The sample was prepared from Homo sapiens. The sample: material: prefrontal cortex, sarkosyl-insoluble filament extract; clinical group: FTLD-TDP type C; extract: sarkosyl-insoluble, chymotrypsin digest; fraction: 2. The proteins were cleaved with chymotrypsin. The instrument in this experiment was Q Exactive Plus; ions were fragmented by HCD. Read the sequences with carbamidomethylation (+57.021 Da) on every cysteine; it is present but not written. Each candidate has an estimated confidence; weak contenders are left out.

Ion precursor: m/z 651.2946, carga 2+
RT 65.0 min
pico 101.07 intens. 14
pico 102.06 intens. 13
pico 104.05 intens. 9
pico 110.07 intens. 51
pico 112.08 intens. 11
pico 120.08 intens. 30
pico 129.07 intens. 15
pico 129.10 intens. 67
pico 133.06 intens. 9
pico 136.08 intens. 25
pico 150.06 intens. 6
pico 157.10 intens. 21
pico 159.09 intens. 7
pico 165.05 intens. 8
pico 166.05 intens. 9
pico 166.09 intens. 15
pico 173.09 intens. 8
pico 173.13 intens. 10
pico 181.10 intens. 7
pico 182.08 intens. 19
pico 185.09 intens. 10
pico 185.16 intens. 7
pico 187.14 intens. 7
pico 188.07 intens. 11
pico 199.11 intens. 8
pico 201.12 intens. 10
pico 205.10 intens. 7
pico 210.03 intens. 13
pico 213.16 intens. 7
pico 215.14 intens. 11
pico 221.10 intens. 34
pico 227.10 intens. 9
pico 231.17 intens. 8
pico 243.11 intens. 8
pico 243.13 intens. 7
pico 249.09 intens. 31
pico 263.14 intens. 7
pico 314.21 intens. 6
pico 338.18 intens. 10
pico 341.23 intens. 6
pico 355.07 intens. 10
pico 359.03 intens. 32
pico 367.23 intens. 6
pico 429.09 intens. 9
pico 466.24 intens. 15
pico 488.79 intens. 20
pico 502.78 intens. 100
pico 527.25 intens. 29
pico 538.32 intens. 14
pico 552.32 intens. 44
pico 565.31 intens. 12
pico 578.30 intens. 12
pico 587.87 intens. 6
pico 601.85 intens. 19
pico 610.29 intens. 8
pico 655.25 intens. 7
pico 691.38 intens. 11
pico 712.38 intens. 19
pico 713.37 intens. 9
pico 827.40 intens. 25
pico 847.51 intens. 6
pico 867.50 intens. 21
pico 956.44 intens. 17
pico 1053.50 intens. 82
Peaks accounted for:
  101.07 imm Q
  102.06 imm E
  104.05 imm M
  120.08 imm F
  136.08 imm Y
  182.08 y1
  185.09 b2-CH4SO
  221.10 a2
  249.09 b2
  338.18 y2
  466.24 y3
  527.25 y8++
  565.31 y4
  712.38 y5
  827.40 y6
  956.44 y7
  1053.50 y8
Possible peptides:
* M[+15.9949]TPEDFVQRY (confidence 99%)
Formula: C57H84N14O19S | Precursor error: -0.9 ppm | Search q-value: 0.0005 | Organism: Homo sapiens | Order not fixed by the main ion series: M1-T2